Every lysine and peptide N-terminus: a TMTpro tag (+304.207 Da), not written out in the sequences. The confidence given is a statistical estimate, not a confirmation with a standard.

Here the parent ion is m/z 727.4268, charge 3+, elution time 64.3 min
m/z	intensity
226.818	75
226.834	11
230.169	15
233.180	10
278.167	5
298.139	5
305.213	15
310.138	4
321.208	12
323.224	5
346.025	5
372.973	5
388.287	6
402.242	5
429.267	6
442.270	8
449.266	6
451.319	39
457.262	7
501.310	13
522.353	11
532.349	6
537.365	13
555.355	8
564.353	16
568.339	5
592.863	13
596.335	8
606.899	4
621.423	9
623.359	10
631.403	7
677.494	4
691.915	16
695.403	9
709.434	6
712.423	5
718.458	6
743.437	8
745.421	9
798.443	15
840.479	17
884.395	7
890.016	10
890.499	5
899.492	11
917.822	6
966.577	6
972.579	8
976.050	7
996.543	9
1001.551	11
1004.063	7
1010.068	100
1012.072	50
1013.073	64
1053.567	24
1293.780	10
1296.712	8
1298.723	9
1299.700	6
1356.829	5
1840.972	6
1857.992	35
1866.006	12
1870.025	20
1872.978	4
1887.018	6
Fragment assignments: 402.242 is y(3) | 501.310 is y(4) | 798.443 is y(7) | 899.492 is y(8) | 996.543 is y(9) | 1053.567 is y(10) | 743.437 is y(11)++ | 449.266 is b(2) | 596.335 is b(3) | 695.403 is b(4) | 564.353 is b(5)++ | 592.863 is b(6)++ | 691.915 is b(8)++ | 840.479 is b(11)++ | 890.016 is b(12)++ | 555.355 is b(5)-H2O++ | 568.339 is a(3) | 298.139 is int(PAE) | 305.213 is intact tag
Putative peptide: GSFVKGPTPAEVLNR
Probability correct: 0.99
Molecular formula: C86[13C]14H164N22[15N]4O27
Monoisotopic mass: 2179.2610 Da
Bond coverage: 9 of 14
Organism: Bdellovibrio bacteriovorus
Observed mass: 2179.259 Da
Residues whose order the peaks leave open: G1-S2, P9-E11, L13-R15

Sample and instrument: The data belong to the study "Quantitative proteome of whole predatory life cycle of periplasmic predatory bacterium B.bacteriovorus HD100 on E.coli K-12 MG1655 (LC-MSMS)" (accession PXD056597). The sample under study is from Bdellovibrio bacteriovorus HD100. Recorded for this sample: strain: HD100 and K-12 MG1655; material: cell pellet; genotype: wild type; medium: Ca/HEPES buffer. Protein digestion was performed with trypsin. Acquired on Orbitrap Fusion Lumos.